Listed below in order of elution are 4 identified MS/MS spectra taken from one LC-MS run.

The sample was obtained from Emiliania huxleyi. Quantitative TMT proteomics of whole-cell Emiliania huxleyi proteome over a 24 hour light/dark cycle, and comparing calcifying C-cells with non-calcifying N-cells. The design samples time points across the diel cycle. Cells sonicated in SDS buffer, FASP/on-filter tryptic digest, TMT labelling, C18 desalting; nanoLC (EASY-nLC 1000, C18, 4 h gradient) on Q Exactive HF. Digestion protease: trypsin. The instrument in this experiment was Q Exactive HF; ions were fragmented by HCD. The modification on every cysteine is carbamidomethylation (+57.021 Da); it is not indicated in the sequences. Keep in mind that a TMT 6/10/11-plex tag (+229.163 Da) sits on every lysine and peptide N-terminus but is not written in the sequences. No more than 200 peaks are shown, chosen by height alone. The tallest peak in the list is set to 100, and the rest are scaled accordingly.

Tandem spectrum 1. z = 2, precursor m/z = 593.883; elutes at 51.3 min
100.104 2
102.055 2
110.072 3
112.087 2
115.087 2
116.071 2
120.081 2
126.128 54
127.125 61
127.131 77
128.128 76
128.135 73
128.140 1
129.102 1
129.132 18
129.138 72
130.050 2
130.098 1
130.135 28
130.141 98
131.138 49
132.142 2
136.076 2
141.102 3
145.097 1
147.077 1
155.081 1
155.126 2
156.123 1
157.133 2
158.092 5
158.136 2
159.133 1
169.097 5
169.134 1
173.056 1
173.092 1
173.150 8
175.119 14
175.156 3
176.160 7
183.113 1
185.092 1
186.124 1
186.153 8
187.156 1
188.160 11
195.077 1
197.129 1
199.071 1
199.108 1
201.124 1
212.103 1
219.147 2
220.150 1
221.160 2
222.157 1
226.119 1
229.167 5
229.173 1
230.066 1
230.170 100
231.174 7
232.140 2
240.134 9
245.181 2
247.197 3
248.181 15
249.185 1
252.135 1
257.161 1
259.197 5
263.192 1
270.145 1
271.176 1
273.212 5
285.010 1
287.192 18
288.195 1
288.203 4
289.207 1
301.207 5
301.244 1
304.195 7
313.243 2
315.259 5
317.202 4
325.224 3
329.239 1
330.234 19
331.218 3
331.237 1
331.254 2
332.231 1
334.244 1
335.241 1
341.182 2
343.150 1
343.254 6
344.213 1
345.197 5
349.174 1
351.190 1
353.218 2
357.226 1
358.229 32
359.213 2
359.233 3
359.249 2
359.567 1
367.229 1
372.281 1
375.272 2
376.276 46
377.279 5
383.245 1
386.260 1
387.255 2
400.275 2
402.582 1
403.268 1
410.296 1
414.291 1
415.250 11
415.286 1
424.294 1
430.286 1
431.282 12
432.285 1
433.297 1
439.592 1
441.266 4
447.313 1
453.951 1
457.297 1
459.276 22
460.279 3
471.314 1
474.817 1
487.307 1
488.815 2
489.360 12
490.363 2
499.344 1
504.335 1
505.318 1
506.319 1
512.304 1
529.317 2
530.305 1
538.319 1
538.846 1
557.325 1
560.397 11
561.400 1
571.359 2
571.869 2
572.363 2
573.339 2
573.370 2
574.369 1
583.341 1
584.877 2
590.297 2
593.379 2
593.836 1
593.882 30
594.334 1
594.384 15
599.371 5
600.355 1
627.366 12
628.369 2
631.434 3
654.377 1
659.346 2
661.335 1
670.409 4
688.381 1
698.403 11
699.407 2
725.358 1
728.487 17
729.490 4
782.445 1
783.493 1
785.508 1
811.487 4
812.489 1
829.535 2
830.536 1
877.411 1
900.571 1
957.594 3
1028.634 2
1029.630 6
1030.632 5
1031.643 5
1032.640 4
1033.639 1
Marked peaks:
376.276  y1
489.360  y2
560.397  y3
631.434  y4
728.487  y5
829.535  y6
900.571  y7
287.192  b1
358.229  b2
459.276  b3
627.366  b5
698.403  b6
811.487  b7
359.249  y1-NH3
441.266  b3-H2O
538.319  b4-H2O
259.197  a1
330.234  a2
431.282  a3
599.371  a5
670.409  a6
783.493  a7
584.877  p-H2O²⁺
593.882  p²⁺
240.134  internal PAA
252.135  internal ATP-H2O
270.145  internal ATP
341.182  internal ATPA
353.218  internal PAAI
230.170  cleaved tag
126.128  reporter
127.125  reporter
127.131  reporter
128.128  reporter
128.135  reporter
128.140  reporter
129.132  reporter
129.138  reporter
130.135  reporter
130.141  reporter
131.138  reporter
132.142  reporter+i
231.174  cleaved tag+i
288.195  b1+i
331.237  a2+i
359.233  b2+i
377.279  y1+i
432.285  a3+i
460.279  b3+i
490.363  y2+i
561.400  y3+i
594.384  p²⁺+i
628.369  b5+i
699.407  b6+i
729.490  y5+i
812.489  b7+i
830.536  y6+i
Suggested sequence: GATPAAIK
Confidence: 99%
Theoretical neutral mass: 1185.7487 Da

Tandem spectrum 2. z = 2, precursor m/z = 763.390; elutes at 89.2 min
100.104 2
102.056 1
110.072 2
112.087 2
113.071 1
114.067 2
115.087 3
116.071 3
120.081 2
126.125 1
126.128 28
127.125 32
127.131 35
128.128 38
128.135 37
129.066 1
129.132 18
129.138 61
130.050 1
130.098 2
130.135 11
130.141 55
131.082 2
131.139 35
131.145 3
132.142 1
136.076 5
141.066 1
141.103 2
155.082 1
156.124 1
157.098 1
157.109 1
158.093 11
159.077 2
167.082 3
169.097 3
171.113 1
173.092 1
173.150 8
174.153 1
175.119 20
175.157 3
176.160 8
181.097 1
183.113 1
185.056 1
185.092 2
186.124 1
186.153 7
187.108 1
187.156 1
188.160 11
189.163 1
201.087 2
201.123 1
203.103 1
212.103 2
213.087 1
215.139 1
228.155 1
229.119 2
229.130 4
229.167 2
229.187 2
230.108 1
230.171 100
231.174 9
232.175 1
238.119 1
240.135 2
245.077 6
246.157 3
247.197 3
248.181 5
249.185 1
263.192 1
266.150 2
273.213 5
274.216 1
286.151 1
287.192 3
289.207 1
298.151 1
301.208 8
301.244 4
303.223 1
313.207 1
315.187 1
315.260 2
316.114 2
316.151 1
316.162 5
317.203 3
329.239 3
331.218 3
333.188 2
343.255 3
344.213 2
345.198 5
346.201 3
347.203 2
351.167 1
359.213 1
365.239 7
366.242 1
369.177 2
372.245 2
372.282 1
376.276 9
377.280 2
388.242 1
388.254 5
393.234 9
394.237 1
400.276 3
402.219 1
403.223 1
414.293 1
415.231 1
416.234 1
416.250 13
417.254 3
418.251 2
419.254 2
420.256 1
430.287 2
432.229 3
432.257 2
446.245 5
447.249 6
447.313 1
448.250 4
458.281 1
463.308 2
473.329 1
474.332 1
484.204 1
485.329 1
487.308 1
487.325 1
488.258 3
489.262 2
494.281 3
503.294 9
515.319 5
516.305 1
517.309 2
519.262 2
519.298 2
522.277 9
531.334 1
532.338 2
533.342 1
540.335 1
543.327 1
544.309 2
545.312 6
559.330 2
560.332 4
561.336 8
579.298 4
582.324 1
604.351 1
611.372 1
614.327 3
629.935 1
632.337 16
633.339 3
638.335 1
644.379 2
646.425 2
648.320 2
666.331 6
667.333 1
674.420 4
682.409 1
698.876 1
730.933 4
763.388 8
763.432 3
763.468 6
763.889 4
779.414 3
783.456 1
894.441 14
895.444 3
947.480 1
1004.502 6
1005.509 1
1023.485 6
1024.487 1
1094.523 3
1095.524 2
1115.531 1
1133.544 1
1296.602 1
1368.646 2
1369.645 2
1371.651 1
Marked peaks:
175.119  y1
246.157  y2
333.188  y3
432.257  y4
503.294  y5
632.337  y6
947.480  y9
1004.502  y10
1133.544  y11
393.234  b1
522.277  b2
579.298  b3
666.331  b4
779.414  b5
894.441  b6
1023.485  b7
1094.523  b8
157.109  y1-H2O
158.093  y1-NH3
229.130  y2-NH3
316.162  y3-NH3
415.231  y4-NH3
614.327  y6-H2O
1115.531  y11-H2O
648.320  b4-H2O
365.239  a1
494.281  a2
638.335  a4
763.388  p²⁺
316.114  internal DEA
316.151  internal SLD
102.056  imm(E)
112.087  imm(R-NH3)
136.076  imm(Y)
230.171  cleaved tag
126.125  reporter
126.128  reporter
127.125  reporter
127.131  reporter
128.128  reporter
128.135  reporter
129.132  reporter
129.138  reporter
130.135  reporter
130.141  reporter
131.139  reporter
131.145  reporter
132.142  reporter+i
231.174  cleaved tag+i
232.175  cleaved tag+2i
366.242  a1+i
394.237  b1+i
633.339  y6+i
667.333  b4+i
763.889  p²⁺+i
895.444  b6+i
1005.509  y10+i
1024.487  b7+i
1095.524  b8+i
Suggested sequence: YEGSLDEAVSAR
Confidence: 99%
Theoretical neutral mass: 1524.7623 Da

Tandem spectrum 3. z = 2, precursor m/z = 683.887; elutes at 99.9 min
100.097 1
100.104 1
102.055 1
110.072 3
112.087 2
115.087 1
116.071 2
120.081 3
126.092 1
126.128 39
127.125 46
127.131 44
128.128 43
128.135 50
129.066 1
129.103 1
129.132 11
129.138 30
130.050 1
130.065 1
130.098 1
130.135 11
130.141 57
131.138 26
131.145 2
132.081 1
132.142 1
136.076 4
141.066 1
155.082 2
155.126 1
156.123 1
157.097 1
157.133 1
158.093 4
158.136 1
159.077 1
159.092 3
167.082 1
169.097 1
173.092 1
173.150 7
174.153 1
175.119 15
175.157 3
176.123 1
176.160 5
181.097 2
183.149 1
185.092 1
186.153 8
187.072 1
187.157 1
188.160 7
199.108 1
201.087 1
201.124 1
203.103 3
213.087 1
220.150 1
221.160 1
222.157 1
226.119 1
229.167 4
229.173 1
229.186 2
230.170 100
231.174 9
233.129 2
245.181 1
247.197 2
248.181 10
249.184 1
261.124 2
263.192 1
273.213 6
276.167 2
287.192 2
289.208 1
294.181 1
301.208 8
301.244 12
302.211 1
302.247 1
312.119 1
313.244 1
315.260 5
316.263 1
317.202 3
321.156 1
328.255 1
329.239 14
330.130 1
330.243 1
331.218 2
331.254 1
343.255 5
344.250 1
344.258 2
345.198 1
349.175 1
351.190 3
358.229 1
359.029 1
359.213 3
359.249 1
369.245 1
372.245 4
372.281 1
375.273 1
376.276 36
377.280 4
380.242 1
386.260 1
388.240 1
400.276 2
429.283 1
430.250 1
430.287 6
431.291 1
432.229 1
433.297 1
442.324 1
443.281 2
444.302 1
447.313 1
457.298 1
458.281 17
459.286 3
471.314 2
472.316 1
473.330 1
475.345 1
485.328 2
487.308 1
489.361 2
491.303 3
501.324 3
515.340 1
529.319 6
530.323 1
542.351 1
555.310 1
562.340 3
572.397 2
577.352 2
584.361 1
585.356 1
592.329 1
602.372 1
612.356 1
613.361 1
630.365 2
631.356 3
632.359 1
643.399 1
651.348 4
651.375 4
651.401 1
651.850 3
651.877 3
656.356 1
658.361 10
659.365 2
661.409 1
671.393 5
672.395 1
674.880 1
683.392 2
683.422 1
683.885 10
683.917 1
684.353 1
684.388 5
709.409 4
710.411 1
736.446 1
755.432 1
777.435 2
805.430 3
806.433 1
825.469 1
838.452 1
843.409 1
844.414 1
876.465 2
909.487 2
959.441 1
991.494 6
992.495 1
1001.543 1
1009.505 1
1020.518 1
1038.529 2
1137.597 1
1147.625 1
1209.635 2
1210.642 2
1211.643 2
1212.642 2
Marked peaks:
376.276  y1
491.303  y2
562.340  y3
709.409  y4
838.452  y5
909.487  y6
1038.529  y7
329.239  b1
458.281  b2
529.319  b3
658.361  b4
805.430  b5
876.465  b6
991.494  b7
359.249  y1-NH3
1020.518  y7-H2O
301.244  a1
430.287  a2
501.324  a3
630.365  a4
777.435  a5
674.880  p-H2O²⁺
683.885  p²⁺
312.119  internal EAE-H2O
330.130  internal EAE
102.055  imm(E)
120.081  imm(F)
230.170  cleaved tag
126.128  reporter
127.125  reporter
127.131  reporter
128.128  reporter
128.135  reporter
129.132  reporter
129.138  reporter
130.135  reporter
130.141  reporter
131.138  reporter
131.145  reporter
132.142  reporter+i
231.174  cleaved tag+i
302.247  a1+i
330.243  b1+i
377.280  y1+i
431.291  a2+i
459.286  b2+i
530.323  b3+i
659.365  b4+i
684.388  p²⁺+i
710.411  y4+i
806.433  b5+i
992.495  b7+i
Suggested sequence: VEAEFADK
Confidence: 99%
Theoretical neutral mass: 1365.7546 Da

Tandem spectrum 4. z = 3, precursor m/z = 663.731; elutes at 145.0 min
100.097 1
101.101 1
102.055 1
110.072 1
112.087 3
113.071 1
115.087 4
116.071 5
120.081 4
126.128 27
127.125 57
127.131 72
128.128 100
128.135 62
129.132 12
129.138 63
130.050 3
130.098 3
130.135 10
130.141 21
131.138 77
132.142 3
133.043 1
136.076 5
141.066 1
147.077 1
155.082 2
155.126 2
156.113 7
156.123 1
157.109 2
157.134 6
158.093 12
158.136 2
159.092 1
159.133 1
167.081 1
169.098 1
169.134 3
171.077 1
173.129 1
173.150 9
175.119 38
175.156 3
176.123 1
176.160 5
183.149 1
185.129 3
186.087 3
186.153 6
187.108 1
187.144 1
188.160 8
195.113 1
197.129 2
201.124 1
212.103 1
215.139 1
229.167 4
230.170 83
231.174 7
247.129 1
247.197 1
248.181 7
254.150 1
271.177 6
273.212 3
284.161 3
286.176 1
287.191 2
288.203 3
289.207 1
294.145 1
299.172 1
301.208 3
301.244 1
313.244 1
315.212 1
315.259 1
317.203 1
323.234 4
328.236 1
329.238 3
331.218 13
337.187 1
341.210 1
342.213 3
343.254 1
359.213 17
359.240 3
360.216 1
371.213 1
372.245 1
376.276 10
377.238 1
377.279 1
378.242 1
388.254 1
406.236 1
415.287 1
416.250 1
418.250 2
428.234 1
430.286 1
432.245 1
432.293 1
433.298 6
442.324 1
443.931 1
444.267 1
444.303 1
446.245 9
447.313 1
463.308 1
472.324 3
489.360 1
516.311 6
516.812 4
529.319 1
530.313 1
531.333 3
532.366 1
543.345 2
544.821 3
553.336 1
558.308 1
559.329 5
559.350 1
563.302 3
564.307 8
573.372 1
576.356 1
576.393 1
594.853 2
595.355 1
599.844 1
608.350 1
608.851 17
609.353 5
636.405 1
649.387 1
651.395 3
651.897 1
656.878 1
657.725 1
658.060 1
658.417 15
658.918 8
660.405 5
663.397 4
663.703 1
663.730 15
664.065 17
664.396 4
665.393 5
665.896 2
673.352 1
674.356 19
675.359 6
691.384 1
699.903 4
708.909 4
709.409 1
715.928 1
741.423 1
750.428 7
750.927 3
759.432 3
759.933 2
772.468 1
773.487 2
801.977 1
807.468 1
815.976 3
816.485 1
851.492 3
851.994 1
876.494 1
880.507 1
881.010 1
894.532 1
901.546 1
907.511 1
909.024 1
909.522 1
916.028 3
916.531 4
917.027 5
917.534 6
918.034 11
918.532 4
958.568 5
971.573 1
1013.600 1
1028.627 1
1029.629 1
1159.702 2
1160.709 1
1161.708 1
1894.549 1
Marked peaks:
175.119  y1
288.203  y2
359.240  y3
472.324  y4
573.372  y5
287.191  y5²⁺
660.405  y6
773.487  y7
901.546  y8
958.568  y9
658.417  y10²⁺
715.928  y11²⁺
772.468  y12²⁺
359.213  b1
446.245  b2
559.329  b3
674.356  b4
516.311  b5²⁺
544.821  b6²⁺
608.851  b7²⁺
665.393  b8²⁺
708.909  b9²⁺
759.432  b10²⁺
815.976  b11²⁺
851.492  b12²⁺
157.109  y1-H2O
158.093  y1-NH3
271.177  y2-NH3
342.213  y3-NH3
428.234  b2-H2O
1013.600  b5-H2O
599.844  b7-H2O²⁺
656.878  b8-NH3²⁺
699.903  b9-H2O²⁺
750.428  b10-H2O²⁺
807.468  b11-NH3²⁺
331.218  a1
418.250  a2
531.333  a3
657.725  p-H2O³⁺
663.730  p³⁺
157.134  internal LA-CO
173.129  internal SL-CO
185.129  internal LA
186.087  internal GQ
187.144  internal TL-CO
197.129  internal TL-H2O
201.124  internal SL
215.139  internal TL
286.176  internal TLA
299.172  internal GQL
415.287  internal KG
530.313  internal DKG
543.345  internal KGQ
102.055  imm(E)
112.087  imm(R-NH3)
230.170  cleaved tag
126.128  reporter
127.125  reporter
127.131  reporter
128.128  reporter
128.135  reporter
129.132  reporter
129.138  reporter
130.135  reporter
130.141  reporter
131.138  reporter
132.142  reporter+i
176.123  y1+i
231.174  cleaved tag+i
289.207  y2+i
360.216  b1+i
516.812  b5²⁺+i
609.353  b7²⁺+i
658.060  p-H2O³⁺+i
658.918  y10²⁺+i
664.065  p³⁺+i
664.396  p³⁺+2i
665.896  b8²⁺+i
675.359  b4+i
709.409  b9²⁺+i
750.927  b10-H2O²⁺+i
759.933  b10²⁺+i
851.994  b12²⁺+i
Suggested sequence: ESLDKGQLSTLALR
Confidence: 99%
Theoretical neutral mass: 1988.1672 Da